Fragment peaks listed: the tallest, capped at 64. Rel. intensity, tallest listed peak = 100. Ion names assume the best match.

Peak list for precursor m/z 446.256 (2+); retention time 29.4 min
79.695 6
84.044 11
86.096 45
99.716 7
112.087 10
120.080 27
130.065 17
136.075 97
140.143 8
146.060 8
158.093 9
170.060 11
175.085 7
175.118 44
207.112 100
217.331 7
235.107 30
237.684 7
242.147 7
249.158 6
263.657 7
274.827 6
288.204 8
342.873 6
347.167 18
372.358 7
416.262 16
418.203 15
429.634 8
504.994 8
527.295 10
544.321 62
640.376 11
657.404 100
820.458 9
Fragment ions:
175.118	y1 +R
288.204	y2 +L
416.262	y3 +Q
544.321	y4 +Q
657.404	y5 +I
235.107	b2 +AY
158.093	y1-NH3
527.295	y4-NH3
640.376	y5-NH3
207.112	a2
84.044	imm. Q-NH3
86.096	imm. L/I
112.087	imm. R-NH3
136.075	imm. Y
Top candidate: AYIQQLR
Probability: 0.99
Next best: none in contention
Mods: none | Chemical formula: C40H66N12O11 | Calculated monoisotopic mass: 890.4974 Da | Bond coverage: 5 of 6 | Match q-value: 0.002 | Stretches of unproven order: A1-Y2

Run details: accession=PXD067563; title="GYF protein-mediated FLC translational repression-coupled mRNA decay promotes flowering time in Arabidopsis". Biological source: Arabidopsis thaliana. The sample: material: seedlings; time: 1 week old; genotype: gyf-1 complemented with pGYF1-GYF1-GFP; treatment: GFP-Trap pull-down; extract: GFP-Trap immunoprecipitate, on-bead digest. Protein cleavage by trypsin. Spectra were recorded on Orbitrap Eclipse using HCD fragmentation.